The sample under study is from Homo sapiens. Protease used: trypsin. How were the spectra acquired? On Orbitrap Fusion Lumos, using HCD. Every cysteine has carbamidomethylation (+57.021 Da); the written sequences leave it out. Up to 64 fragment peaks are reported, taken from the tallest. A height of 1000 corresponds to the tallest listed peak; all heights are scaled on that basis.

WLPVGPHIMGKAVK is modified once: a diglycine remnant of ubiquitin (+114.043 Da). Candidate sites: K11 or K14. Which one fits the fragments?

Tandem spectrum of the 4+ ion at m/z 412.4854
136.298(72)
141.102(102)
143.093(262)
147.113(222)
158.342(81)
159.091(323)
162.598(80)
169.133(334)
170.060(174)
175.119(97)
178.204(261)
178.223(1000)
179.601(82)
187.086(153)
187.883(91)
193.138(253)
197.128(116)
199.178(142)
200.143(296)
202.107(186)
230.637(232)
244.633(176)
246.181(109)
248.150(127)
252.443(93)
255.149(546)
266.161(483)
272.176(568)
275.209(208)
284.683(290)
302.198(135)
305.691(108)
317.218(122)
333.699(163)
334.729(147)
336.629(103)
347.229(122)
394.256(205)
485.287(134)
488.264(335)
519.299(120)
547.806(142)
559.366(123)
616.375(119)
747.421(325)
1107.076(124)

On the basis of y1 at 147.113, y2 at 246.181 and y3 at 317.218, the site that fits is K11, not K14. The position is K11, as in WLPVGPHIMGK(+114.04)AVK.

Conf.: 99%
Marked peaks:
- 147.113: y1
- 159.091: immonium W
- 246.181: y2
- 272.176: a2
- 317.218: y3
- 488.264: internal PVGPH
- 547.806: y9 2+
- 559.366: y4
- 616.375: y5
- 747.421: y6